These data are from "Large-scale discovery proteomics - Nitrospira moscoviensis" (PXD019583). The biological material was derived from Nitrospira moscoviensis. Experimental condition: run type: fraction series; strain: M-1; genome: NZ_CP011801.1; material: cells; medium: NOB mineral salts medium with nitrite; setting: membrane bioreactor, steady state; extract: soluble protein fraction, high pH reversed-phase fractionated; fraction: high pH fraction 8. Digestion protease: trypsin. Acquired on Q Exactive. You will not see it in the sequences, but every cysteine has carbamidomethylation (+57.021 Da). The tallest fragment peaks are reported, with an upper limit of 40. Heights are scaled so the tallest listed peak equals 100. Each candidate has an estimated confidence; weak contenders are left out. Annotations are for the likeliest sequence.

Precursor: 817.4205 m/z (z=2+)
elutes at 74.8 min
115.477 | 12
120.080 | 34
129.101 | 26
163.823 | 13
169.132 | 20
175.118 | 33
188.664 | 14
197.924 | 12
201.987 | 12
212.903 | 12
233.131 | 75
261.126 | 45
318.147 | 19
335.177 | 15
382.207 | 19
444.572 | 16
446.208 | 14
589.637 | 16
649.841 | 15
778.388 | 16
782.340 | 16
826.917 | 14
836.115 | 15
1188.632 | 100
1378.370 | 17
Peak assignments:
- y11, 1188.632
- a2, 233.131
- b2, 261.126
- y1, 175.118
- b3, 318.147
- b4-CH4SO, 382.207
- y7, 778.388
- y12-H2O++, 649.841
- b4, 446.208
ID: M[Oxidation]IGQPTVLSAINSMR
Conf.: high
Mods: oxidation on M1; Chemical formula: C68H120N20O22S2; Mass error: -3.9 ppm; Intensity explained: 56%; Backbone bonds with an ion: 5 of 14; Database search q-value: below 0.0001; Protein match: Transmembrane protein (PGPGW) (NITMOv2_4510, A0A0K2GJ34); Protein positions: 115-129